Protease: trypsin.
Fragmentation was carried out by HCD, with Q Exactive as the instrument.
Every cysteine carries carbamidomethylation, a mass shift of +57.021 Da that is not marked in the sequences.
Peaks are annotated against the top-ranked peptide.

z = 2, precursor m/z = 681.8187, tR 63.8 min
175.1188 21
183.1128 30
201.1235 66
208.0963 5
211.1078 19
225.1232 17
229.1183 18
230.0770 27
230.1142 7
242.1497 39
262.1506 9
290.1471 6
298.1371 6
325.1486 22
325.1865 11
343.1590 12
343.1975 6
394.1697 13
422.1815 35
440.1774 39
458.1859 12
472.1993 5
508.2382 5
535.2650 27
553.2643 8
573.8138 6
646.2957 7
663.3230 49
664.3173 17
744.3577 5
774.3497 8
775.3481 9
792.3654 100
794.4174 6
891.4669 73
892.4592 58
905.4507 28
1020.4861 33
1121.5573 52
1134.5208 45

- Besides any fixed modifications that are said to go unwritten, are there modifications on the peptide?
  No modification to report.

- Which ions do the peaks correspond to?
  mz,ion
175.1188,y1
262.1506,y2
422.1815,y3
535.2650,y4
663.3230,y5
792.3654,y6
905.4507,y7
1020.4861,y8
1134.5208,y9
229.1183,b2
343.1590,b3
458.1859,b4
646.2957,y5-NH3
774.3497,y6-H2O
211.1078,b2-H2O
325.1486,b3-H2O
440.1774,b4-H2O
553.2643,b5-H2O
201.1235,a2
230.0770,int ND
242.1497,int QI

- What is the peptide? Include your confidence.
  EVNDIEQICSR
Probability correct: 0.99

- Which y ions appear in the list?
  y1, y2, y3, y4, y5, y6, y7, y8 and y9.